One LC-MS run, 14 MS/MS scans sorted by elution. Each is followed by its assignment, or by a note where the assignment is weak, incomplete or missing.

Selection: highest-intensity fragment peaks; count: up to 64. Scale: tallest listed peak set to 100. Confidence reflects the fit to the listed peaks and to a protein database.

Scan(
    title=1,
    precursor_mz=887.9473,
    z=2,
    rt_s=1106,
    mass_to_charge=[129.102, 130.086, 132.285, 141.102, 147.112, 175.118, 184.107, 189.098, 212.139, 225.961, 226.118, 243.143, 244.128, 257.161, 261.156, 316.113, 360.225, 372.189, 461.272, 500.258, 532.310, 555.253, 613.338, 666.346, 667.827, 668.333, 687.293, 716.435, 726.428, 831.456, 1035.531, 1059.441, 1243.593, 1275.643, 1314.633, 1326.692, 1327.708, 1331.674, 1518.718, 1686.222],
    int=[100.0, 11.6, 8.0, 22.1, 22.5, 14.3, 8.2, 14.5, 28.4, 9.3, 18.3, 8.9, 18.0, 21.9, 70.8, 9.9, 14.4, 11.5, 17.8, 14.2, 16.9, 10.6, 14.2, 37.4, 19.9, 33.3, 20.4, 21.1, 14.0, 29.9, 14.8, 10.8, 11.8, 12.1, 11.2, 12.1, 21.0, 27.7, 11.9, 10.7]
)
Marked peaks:
y1 147.112
y2 261.156
y3 360.225
y4 461.272
y5 532.310
y7 716.435
y8 831.456
y14 1518.718
b2 257.161
b3 372.189
b6 687.293
b11 1243.593
b12 1314.633
y1-H2O 129.102
y1-NH3 130.086
y2-H2O 243.143
y2-NH3 244.128
internal DEA 316.113
Peptide call: [Carbamidomethyl]-AKDEADEKDAIATVNK
Estimated probability: 70%
Other possibilities: AK[Carbamidomethyl]DEADEKDAIATVNK (prob. 5%); none of these (prob. 25%)
Too few site-determining ions to place the modification firmly.

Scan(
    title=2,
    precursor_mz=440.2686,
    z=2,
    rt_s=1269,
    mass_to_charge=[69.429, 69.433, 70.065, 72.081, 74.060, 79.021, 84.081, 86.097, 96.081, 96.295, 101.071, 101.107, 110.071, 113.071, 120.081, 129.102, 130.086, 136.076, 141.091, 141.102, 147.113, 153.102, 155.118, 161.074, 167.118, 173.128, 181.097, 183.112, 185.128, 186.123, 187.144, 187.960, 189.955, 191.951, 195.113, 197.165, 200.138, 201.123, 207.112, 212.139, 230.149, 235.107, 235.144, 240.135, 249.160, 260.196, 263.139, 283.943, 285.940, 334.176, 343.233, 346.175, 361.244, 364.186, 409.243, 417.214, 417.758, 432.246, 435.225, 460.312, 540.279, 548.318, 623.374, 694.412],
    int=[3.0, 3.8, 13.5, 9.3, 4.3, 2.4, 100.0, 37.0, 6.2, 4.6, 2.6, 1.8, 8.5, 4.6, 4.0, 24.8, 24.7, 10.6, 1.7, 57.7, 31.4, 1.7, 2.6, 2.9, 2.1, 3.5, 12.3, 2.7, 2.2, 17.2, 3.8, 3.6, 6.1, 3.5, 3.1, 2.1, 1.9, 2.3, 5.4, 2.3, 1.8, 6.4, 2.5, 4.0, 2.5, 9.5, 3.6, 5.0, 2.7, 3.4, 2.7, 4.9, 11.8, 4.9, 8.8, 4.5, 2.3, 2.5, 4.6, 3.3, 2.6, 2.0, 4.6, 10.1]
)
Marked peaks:
y1 147.113
y2 260.196
y3 361.244
y4 460.312
y5 623.374
y6 694.412
b1 186.123
y1-H2O 129.102
y1-NH3 130.086
y3-H2O 343.233
b2-NH3 240.135
internal AYV 334.176
internal YVT-H2O 346.175
internal YVT 364.186
internal AYVT 435.225
imm(V) 72.081
imm(T) 74.060
imm(K-NH3) 84.081
imm(L/I) 86.097
imm(K) 101.107
imm(Y) 136.076
Peptide call: [Carbamidomethyl]-KAYVTLK
Estimated probability: 85%
Other possibilities: K[Carbamidomethyl]AYVTLK (prob. 5%)
Too few site-determining ions to place the modification firmly.

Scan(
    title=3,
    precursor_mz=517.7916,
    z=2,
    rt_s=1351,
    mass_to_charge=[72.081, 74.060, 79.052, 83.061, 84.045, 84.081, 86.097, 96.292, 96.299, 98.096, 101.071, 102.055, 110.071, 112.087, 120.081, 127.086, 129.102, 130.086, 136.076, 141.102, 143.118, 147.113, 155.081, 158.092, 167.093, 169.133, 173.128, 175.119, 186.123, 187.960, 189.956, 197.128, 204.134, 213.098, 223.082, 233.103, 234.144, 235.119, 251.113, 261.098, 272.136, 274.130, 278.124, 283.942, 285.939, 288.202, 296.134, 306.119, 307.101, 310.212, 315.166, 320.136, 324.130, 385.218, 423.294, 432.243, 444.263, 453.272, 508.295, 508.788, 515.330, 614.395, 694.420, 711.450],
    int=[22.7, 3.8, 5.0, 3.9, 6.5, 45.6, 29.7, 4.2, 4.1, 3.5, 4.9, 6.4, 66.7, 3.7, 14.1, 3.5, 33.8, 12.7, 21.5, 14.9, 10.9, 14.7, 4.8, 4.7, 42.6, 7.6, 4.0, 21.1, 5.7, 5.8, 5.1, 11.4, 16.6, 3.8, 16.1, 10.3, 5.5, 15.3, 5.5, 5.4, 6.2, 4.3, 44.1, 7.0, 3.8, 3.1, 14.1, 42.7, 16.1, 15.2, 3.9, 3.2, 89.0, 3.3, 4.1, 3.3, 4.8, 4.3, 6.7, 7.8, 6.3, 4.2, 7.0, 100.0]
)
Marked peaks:
y1 175.119
y4 515.330
y5 614.395
y6 711.450
y7++ 453.272
b2 324.130
y1-NH3 158.092
y2-NH3 272.136
y3-NH3 385.218
y6-NH3 694.420
b2-H2O 306.119
a1 102.055
a2 296.134
parent-H2O++ 508.788
internal PV-CO 169.133
internal PV 197.128
internal PVL 310.212
internal PVLL 423.294
imm(V) 72.081
imm(E-H2O) 84.045
imm(L/I) 86.097
imm(H) 110.071
imm(R-NH3) 112.087
Peptide call: EH[Carbamidomethyl]PVLLNR
Estimated probability: 65%
Other possibilities: none of these (prob. 35%)

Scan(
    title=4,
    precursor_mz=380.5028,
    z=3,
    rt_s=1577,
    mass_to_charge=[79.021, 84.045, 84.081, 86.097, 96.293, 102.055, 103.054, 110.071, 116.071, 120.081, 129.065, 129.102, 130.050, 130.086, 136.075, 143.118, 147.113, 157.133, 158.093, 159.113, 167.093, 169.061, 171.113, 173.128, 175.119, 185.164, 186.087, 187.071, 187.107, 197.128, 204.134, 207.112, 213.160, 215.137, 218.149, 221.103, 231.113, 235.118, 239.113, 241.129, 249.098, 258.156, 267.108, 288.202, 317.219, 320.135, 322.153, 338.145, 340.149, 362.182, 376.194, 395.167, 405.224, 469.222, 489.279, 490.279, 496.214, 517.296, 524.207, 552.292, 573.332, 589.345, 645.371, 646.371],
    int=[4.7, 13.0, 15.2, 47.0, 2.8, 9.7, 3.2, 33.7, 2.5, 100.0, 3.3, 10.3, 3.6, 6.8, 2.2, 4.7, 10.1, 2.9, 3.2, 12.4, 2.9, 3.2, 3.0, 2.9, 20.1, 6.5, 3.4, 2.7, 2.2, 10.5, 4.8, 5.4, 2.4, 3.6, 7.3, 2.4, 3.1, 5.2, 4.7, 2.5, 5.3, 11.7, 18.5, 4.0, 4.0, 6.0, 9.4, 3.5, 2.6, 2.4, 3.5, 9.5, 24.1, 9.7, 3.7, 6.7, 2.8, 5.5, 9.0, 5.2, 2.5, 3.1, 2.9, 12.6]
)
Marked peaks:
y1 175.119
y2 322.153
y3 469.222
b2 267.108
b3 338.145
b4 395.167
b5 524.207
y1-NH3 158.093
y2-CH4SO 258.156
y3-CH4SO 405.224
y4-CH4SO 552.292
b2-H2O 249.098
b3-H2O 320.135
a2 239.113
a5 496.214
internal AG 129.065
internal GE-H2O 169.061
internal GE 187.071
imm(E-H2O) 84.045
imm(E) 102.055
imm(H) 110.071
imm(F) 120.081
Peptide call: HEAGEFFM[Oxidation]R
Estimated probability: 99%
Other possibilities: nothing close

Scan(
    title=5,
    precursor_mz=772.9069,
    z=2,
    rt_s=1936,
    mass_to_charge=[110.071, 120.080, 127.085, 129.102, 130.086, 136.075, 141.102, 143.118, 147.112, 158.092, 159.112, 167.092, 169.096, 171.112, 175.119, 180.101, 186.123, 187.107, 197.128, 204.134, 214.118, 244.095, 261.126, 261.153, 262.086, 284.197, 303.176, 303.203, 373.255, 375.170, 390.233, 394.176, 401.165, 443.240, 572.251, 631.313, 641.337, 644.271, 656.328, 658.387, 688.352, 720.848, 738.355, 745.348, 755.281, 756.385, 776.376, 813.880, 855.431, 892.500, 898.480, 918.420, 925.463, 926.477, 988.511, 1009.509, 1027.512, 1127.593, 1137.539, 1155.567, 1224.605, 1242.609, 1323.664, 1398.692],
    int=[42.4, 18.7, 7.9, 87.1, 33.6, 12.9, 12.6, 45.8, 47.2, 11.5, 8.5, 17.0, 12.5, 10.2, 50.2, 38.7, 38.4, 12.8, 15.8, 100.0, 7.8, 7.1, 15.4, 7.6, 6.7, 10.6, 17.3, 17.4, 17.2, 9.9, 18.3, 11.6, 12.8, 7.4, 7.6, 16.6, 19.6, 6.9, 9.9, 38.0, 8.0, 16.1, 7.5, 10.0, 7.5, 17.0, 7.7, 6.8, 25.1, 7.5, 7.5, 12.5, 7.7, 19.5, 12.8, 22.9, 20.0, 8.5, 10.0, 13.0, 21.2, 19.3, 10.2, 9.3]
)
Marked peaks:
y1 147.112
y2 204.134
y3 303.203
y4 390.233
y11++ 631.313
b2 171.112
b3 284.197
b5 641.337
b7 855.431
b8 926.477
b9 1027.512
b10 1155.567
b11 1242.609
b13 1398.692
y1-H2O 129.102
y1-NH3 130.086
y2-H2O 186.123
y2-NH3 187.107
b9-H2O 1009.509
b11-H2O 1224.605
b12-H2O 1323.664
a2 143.118
a8 898.480
imm(H) 110.071
imm(Y) 136.075
Peptide call: GIIYH[Carbamidomethyl]VDATQSVGK
Estimated probability: 75%
Other possibilities: none of these (prob. 25%)

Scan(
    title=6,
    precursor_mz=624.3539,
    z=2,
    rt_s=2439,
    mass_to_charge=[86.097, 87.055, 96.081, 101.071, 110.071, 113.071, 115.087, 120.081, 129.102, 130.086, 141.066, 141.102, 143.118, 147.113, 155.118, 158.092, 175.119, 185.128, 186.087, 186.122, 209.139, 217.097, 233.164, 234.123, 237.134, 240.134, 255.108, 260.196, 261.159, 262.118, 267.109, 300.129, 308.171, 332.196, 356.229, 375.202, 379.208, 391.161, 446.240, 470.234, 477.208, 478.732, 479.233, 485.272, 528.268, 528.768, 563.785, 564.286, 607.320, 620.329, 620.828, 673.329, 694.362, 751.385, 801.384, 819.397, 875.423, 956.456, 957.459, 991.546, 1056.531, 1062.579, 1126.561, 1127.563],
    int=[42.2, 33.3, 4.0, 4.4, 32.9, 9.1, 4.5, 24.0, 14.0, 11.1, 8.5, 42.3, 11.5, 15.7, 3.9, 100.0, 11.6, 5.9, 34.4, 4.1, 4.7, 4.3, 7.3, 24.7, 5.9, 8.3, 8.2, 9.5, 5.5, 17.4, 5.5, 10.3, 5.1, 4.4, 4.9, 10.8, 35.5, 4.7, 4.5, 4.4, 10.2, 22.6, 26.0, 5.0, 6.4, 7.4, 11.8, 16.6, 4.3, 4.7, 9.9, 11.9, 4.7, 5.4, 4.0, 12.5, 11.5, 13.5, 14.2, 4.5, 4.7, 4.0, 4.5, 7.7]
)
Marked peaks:
y1 147.113
y2 260.196
y8 991.546
y9 1062.579
b1 186.122
b3 356.229
b4 485.272
b7 875.423
y1-H2O 129.102
y1-NH3 130.086
b2-NH3 240.134
imm(L/I) 86.097
imm(Q) 101.071
imm(F) 120.081
Peptide call: [Carbamidomethyl]-KAVEFQDILK
Estimated probability: 40%
Other possibilities: K[Carbamidomethyl]AVEFQDILK (prob. 30%); none of these (prob. 30%)
Too few site-determining ions to place the modification firmly.

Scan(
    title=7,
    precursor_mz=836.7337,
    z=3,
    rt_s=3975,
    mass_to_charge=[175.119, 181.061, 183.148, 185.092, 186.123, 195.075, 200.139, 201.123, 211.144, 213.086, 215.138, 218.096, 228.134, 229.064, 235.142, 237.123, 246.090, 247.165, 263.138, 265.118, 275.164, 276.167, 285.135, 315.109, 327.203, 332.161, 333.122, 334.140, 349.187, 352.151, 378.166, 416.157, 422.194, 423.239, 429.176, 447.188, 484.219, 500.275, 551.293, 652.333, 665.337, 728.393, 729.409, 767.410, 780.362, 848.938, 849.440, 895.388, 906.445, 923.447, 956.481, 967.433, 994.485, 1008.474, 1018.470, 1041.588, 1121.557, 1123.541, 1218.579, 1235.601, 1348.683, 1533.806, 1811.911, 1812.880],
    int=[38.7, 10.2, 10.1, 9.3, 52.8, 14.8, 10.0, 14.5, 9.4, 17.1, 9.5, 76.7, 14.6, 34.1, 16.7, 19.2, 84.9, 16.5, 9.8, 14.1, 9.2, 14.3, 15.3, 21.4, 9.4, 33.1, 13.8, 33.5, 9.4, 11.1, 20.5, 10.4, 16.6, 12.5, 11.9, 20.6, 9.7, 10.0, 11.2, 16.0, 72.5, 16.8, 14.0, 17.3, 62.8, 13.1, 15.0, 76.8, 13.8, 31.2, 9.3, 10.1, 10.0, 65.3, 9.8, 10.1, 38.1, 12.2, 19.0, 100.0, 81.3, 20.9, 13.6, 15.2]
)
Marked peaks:
y1 175.119
y2 276.167
y3 423.239
y4 551.293
y5 665.337
y6 780.362
y7 895.388
y8 1008.474
y9 1121.557
y10 1235.601
y11 1348.683
y14 1812.880
y15++ 956.481
b2 246.090
b3 333.122
y10-NH3 1218.579
y18-NH3++ 1123.541
b2-NH3 229.064
b3-H2O 315.109
b4-H2O 416.157
a2 218.096
internal IN-CO 200.139
internal IN 228.134
internal YV-CO 235.142
internal TY-CO 237.123
internal YV 263.138
internal TY 265.118
internal STY-H2O 334.140
internal STY 352.151
internal YVD 378.166
Peptide call: NMSTYVDYK[Carboxymethyl]INLLDDNQFTR
Estimated probability: 40%
Other possibilities: none of these (prob. 60%)

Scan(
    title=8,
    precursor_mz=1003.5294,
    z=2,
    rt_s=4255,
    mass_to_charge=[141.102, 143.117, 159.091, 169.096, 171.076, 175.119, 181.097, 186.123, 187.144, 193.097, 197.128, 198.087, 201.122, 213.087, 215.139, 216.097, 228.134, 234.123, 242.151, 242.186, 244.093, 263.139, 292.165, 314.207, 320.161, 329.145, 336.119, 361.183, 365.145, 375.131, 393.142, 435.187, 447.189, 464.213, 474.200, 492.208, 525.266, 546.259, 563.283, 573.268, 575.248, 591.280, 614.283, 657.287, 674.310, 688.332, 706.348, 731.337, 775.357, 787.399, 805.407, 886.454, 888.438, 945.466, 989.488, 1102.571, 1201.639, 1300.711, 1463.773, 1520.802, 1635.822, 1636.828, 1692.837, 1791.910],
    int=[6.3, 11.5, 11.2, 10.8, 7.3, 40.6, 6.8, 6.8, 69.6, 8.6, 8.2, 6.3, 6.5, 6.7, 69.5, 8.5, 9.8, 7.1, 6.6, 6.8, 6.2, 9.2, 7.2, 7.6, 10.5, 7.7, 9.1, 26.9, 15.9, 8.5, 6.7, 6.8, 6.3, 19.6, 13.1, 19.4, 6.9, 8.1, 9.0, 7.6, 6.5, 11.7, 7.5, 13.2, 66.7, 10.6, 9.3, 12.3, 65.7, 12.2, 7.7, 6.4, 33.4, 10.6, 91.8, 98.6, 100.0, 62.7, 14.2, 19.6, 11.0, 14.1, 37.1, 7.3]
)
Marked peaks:
y1 175.119
y3 361.183
y6 674.310
y7 775.357
y8 888.438
y9 989.488
y10 1102.571
y11 1201.639
y12 1300.711
y13 1463.773
y14 1520.802
y15 1635.822
y16 1692.837
y17 1791.910
b2 215.139
b3 314.207
b8 805.407
y6-NH3 657.287
b2-H2O 197.128
b6-H2O 525.266
b7-H2O 688.332
b8-H2O 787.399
a2 187.144
internal YV 263.139
internal GYV 320.161
internal VGN[Deamidated]G 329.145
internal N[Deamidated]GY 336.119
internal GN[Deamidated]GY 393.142
internal N[Deamidated]GYV 435.187
y15 isotope 1636.828
Peptide call: TLVGN[Deamidated]GYVVITITPSEGER
Estimated probability: 99%
Other possibilities: nothing close

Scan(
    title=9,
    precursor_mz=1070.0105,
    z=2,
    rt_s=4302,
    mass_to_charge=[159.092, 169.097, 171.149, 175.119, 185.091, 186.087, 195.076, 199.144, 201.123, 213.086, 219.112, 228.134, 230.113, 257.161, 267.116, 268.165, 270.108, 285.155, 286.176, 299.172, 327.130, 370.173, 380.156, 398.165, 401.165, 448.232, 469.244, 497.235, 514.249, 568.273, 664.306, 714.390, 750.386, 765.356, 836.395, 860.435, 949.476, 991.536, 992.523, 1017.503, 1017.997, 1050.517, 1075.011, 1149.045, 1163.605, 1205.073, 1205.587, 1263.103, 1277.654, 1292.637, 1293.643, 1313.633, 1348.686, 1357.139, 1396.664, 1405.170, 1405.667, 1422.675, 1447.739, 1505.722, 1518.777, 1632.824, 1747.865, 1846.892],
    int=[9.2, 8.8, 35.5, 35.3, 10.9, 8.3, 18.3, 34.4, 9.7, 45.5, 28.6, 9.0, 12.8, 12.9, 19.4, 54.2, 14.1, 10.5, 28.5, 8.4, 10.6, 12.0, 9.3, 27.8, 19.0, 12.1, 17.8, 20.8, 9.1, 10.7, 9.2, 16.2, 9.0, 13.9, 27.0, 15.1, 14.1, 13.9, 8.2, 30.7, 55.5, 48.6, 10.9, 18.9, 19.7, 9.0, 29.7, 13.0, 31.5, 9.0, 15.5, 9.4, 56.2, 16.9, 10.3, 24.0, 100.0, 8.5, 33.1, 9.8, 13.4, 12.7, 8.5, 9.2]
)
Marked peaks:
y1 175.119
y3 448.232
y5 664.306
y6 765.356
y7 836.395
y8 949.476
y9 1050.517
y10 1163.605
y11 1277.654
y12 1348.686
y13 1447.739
y14 1518.777
y16 1632.824
y17 1747.865
a2 267.116
internal GGA 186.087
internal GAV 228.134
internal TLA-H2O 268.165
internal PN[Deamidated]G 270.108
internal VAN 285.155
internal TLA 286.176
internal ANI 299.172
internal PN[Deamidated]GG 327.130
internal PN[Deamidated]GGA 398.165
internal PN[Deamidated]GGAV 497.235
imm(W) 159.092
Peptide call: YMPN[Deamidated]GGAVANITLATSESWR
Estimated probability: 98%
Other possibilities: nothing close

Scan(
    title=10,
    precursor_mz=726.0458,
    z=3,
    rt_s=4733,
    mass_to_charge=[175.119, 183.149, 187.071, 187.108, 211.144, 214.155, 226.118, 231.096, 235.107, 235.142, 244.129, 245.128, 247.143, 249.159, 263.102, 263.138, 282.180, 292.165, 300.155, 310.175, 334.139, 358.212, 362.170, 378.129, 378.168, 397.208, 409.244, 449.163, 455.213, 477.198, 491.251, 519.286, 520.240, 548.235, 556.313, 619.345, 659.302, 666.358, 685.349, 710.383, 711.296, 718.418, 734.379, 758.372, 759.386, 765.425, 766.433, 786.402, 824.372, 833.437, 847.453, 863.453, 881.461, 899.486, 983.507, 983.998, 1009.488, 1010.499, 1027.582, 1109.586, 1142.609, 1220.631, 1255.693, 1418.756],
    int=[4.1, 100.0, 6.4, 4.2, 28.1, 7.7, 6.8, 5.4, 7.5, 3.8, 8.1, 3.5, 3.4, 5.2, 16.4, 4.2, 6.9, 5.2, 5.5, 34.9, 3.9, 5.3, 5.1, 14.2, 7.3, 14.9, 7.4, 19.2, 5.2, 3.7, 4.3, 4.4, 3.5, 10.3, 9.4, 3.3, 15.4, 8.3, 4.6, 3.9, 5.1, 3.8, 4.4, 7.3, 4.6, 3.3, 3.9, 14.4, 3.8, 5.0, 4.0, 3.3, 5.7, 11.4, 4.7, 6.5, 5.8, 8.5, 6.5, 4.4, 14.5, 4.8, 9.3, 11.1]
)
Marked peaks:
y2 310.175
y3 409.244
y4 556.313
y5 685.349
y6 786.402
y7 899.486
y8 1027.582
y9 1142.609
y10 1255.693
y11 1418.756
b2 211.144
b3 282.180
b4 397.208
b6 659.302
b7 758.372
y2-H2O 292.165
y10-H2O++ 619.345
a2 183.149
internal AD 187.071
internal TE 231.096
internal DF-CO 235.107
internal VY-CO 235.142
internal DK 244.129
internal FV 247.143
internal DF 263.102
internal VY 263.138
internal IAD 300.155
internal ADF 334.139
internal FDV 362.170
internal DFD 378.129
internal DVY 378.168
internal ADFD 449.163
internal DFDV 477.198
internal DVYI 491.251
Peptide call: PIADFDVYIDKLTEFVYK
Estimated probability: 99%
Other possibilities: nothing close

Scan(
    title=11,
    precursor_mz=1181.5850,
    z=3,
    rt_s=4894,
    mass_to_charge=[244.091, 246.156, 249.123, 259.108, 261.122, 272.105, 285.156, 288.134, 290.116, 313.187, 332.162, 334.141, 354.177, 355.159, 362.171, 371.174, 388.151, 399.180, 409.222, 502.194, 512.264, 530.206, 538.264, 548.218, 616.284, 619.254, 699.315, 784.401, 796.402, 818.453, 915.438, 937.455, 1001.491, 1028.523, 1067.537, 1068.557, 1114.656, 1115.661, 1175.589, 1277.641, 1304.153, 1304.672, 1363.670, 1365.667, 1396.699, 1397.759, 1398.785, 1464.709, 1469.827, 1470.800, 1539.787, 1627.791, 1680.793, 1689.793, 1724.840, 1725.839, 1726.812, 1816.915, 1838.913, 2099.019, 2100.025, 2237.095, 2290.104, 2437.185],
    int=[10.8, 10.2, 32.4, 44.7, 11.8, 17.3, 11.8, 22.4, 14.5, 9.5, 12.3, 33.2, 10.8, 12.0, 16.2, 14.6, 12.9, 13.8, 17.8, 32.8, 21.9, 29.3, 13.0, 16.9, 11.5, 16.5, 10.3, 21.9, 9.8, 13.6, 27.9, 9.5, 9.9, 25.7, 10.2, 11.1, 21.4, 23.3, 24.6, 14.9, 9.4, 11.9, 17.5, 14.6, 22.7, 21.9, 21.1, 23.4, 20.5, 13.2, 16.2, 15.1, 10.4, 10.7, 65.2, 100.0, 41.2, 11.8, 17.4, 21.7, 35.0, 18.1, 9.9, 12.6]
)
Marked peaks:
y2 246.156
y3 409.222
y4 538.264
y6 784.401
y7 915.438
y8 1028.523
y9 1175.589
y11 1363.670
y12 1464.709
y13 1627.791
y14 1724.840
y18 2099.019
b3 334.141
b18 1816.915
y4-NH3++ 261.122
b2-H2O 259.108
b5-H2O 548.218
b6-H2O 619.254
a2 249.123
internal GMT-H2O 272.105
internal NGI 285.156
internal GMT 290.116
internal PYT 362.171
internal HGGF 399.180
y14 isotope 1725.839
y18 isotope 2100.025
Peptide call: EFGMTAIANGISLHGGFLPYTSTFLMFVEYAR picked at isotope +2
Estimated probability: 75%
Other possibilities: EFGMTAIAN[Deamidated]GISLHGGFLPYTSTFLMFVEYAR picked at isotope +1 (prob. 10%)
A deamidated peptide is hard to tell from a heavier isotope of the unmodified one.

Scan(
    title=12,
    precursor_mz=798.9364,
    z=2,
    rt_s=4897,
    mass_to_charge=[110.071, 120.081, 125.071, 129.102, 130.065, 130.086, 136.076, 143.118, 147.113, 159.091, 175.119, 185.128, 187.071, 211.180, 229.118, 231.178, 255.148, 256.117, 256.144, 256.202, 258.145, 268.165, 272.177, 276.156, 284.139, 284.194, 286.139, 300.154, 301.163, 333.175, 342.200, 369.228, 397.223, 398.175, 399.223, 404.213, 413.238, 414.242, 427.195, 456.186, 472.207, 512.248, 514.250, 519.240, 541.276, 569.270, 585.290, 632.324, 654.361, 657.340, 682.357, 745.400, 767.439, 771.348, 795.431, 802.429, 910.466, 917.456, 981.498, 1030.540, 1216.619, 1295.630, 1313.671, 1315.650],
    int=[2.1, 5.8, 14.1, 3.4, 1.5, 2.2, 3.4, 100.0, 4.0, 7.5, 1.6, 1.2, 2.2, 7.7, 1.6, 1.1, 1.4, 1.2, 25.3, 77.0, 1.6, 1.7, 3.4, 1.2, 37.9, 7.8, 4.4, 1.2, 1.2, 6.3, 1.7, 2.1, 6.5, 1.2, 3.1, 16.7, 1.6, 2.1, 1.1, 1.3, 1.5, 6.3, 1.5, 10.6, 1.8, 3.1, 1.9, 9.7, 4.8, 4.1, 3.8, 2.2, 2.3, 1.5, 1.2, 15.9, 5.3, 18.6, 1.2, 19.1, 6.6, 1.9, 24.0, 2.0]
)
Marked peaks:
y1 147.113
y2 276.156
y3 333.175
y4 404.213
y5 519.240
y6 632.324
y8 802.429
y9 917.456
y10 1030.540
y11 1216.619
y12 1313.671
y12++ 657.340
b2 284.194
b6 795.431
y1-H2O 129.102
y1-NH3 130.086
y2-H2O 258.145
a1 143.118
a2 256.202
a6 767.439
internal DA 187.071
internal ID 229.118
internal PW-CO 256.144
internal PW 284.139
internal IDG 286.139
internal LDA 300.154
internal LLD 342.200
internal LPW 397.223
internal IDGL 399.223
internal LLDA 413.238
internal PWID 512.248
internal PWIDG 569.270
internal PWIDGL 682.357
imm(W) 159.091
Peptide call: [Carbamidomethyl]-LLPWIDGLLDAGEK
Estimated probability: 70%
Other possibilities: none of these (prob. 30%)

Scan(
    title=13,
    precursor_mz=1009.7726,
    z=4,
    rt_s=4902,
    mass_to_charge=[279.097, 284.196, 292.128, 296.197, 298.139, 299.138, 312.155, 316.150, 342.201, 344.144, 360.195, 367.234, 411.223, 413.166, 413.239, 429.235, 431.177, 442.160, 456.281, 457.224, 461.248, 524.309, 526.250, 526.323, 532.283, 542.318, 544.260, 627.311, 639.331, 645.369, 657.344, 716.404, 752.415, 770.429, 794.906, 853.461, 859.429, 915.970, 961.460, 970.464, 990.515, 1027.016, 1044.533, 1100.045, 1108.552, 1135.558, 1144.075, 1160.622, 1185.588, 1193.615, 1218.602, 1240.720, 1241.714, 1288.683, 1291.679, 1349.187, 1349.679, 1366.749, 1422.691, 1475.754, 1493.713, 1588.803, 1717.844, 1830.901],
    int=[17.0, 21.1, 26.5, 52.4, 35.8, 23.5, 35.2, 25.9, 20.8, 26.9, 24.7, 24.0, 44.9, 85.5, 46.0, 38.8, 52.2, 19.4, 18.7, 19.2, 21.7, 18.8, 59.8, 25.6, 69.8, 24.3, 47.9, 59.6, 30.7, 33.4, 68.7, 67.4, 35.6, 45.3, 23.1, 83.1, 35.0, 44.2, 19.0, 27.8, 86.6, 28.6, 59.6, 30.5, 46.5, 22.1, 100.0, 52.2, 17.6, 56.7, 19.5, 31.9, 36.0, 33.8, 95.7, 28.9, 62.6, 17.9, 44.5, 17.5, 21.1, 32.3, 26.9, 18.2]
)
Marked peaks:
y3 360.195
y4 461.248
y5 532.283
y6 645.369
y7 716.404
y8 853.461
y9 990.515
y11 1160.622
y12 1288.683
y14 1588.803
y14++ 794.906
y15 1717.844
y15++ 859.429
y16++ 915.970
y18++ 1044.533
y19++ 1108.552
y20++ 1144.075
y21++ 1193.615
y23++ 1291.679
y24++ 1349.187
b3 344.144
b4 431.177
b5 544.260
b6 657.344
b7 770.429
y19-NH3++ 1100.045
y20-NH3++ 1135.558
b4-H2O 413.166
b5-H2O 526.250
b6-H2O 639.331
b7-H2O 752.415
a3 316.150
internal YD 279.097
internal AGY 292.128
internal PVV 296.197
internal DPV 312.155
internal PVVA 367.234
internal DPVV 411.223
internal IDSI 429.235
internal YYD 442.160
y24++ isotope 1349.679
Peptide call: DIDSILLLAGYYDPVVAQAWLENWQGLHHAIATGQR picked at isotope +2
Estimated probability: 99%
Other possibilities: nothing close

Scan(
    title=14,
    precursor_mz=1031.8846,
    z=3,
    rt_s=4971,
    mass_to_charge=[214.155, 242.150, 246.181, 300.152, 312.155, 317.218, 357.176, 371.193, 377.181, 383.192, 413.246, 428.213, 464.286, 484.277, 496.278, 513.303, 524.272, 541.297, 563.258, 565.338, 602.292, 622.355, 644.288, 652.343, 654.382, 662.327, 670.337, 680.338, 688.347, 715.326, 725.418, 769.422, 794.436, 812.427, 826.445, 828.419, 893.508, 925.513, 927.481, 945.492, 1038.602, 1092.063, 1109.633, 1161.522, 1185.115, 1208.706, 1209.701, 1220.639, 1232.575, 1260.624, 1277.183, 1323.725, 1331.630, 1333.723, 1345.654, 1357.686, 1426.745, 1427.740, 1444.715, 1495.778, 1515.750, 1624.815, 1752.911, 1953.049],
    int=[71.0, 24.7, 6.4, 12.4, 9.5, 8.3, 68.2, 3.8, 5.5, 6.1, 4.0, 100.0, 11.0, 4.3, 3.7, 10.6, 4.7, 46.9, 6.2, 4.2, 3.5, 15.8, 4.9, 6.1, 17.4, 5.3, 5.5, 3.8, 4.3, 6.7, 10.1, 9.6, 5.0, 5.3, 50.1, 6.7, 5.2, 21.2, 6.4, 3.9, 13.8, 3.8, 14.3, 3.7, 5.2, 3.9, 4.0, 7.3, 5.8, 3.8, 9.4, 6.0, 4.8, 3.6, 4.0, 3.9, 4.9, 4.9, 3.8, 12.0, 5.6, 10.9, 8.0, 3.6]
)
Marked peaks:
y2 246.181
y3 317.218
y4 464.286
y5 565.338
y6 622.355
y7 769.422
y8 826.445
y9 925.513
y10 1038.602
y11 1109.633
y12 1208.706
y13 1323.725
y15 1495.778
y16 1624.815
y17 1752.911
y21++ 1092.063
y23++ 1185.115
y24++ 1220.639
y25++ 1277.183
y26++ 1333.723
y28++ 1426.745
b2 242.150
b3 357.176
b4 428.213
b5 541.297
b6 654.382
b7 725.418
b8-H2O 794.436
b9-H2O 893.508
a2 214.155
a5 513.303
internal LDA 300.152
internal GTFA 377.181
y12 isotope 1209.701
Peptide call: [Carbamidomethyl]-ALDAIIASVTESLKEGDDVALVGFGTFAVK
Estimated probability: 75%
Other possibilities: none of these (prob. 25%)

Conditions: Sample origin: Escherichia coli. Protease for the digest: trypsin. Data were collected with HCD fragmentation on Q Exactive.